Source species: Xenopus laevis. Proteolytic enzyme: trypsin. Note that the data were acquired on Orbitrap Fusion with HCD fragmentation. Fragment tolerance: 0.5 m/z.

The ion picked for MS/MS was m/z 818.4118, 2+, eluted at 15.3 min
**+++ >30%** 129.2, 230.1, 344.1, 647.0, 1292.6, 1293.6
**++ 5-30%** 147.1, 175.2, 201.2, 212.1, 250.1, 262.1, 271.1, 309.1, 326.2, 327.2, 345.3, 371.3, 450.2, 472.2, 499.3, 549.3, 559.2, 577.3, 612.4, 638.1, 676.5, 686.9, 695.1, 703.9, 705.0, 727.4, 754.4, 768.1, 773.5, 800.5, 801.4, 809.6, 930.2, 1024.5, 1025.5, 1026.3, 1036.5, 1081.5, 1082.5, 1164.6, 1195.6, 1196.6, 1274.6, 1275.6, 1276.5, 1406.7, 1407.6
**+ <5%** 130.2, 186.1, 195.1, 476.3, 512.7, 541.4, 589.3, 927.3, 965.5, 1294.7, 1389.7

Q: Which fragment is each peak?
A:
mz,ion
147.1,y1 +K
250.1,y2 +C
450.2,y4 +SI
549.3,y5 +V
927.3,y8 +TYN
1024.5,y9 +P
512.7,y9++
1081.5,y10 +G
541.4,y10++
1195.6,y11 +N
1292.6,y12 +P
647.0,y12++
1406.7,y13 +N
703.9,y13++
768.1,y14++ +K
230.1,b2 +TK
344.1,b3 +N
612.4,b6 +PNG
129.2,y1-H2O
589.3,y11-H2O++
1274.6,y12-H2O
1275.6,y12-NH3
1389.7,y13-NH3
212.1,b2-H2O
326.2,b3-H2O
809.6,precursor-H2O++
1025.5,y9 isotope
1082.5,y10 isotope
1196.6,y11 isotope
1276.5,y12-NH3 isotope
1293.6,y12 isotope
1407.6,y13 isotope

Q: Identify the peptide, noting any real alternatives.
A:
#1 TKNPNGPTYNVSICK - 99%

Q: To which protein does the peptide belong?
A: Profilin (MGC64293, Q7ZY51), residues 109 to 123; number of other genes with the same peptide: 1.

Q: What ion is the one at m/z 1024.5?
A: The ion y9 accounts for m/z 1024.5: the last 9 residues (PTYNVSICK), charge 1+.

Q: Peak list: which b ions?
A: b2, b3 and b6.